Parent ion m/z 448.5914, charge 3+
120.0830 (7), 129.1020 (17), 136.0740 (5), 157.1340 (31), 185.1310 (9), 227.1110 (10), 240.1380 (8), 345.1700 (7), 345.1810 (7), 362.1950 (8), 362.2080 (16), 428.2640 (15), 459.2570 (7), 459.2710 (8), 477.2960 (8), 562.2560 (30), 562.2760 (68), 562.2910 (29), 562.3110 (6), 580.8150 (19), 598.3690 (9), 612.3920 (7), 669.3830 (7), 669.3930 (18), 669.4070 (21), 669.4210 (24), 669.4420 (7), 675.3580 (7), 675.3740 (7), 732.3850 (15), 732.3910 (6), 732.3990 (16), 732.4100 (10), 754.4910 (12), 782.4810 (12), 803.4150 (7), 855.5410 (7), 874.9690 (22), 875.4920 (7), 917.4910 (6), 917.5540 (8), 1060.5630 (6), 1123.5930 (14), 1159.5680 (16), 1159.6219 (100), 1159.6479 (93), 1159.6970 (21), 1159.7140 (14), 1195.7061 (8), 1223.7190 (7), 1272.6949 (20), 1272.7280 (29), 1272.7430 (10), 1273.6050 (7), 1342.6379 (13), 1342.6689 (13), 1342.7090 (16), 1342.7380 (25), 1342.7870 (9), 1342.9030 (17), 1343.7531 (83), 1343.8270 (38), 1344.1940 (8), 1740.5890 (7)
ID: ALSRIAGLCNRAV
Assignment confidence: 99%
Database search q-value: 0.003; Neutral mass: 1342.752 Da
Fragment assignments:
y4: 459.2710
y5: 562.2760
y6: 675.3580
y7: 732.3850
y8: 803.4150
y11: 1159.6479
y12: 1272.7280
b2: 185.1310
b4: 428.2640
b6: 612.3920
b7: 669.4070
b8: 782.4810
a2: 157.1340

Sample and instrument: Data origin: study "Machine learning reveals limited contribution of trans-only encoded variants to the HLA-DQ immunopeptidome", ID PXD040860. The biological material was derived from Homo sapiens. The sample: run type: fraction series; strain: IHW09090; material: HLA-homozygous B lymphoblastoid cells; medium: RPMI with 15% fetal bovine serum and sodium pyruvate; extract: HLA-DQ-bound peptides (SPVL3 antibody affinity eluate); fraction: RP-HPLC fraction 21. The experiment did not involve protease digestion of the sample. MS instrument: TripleTOF 5600.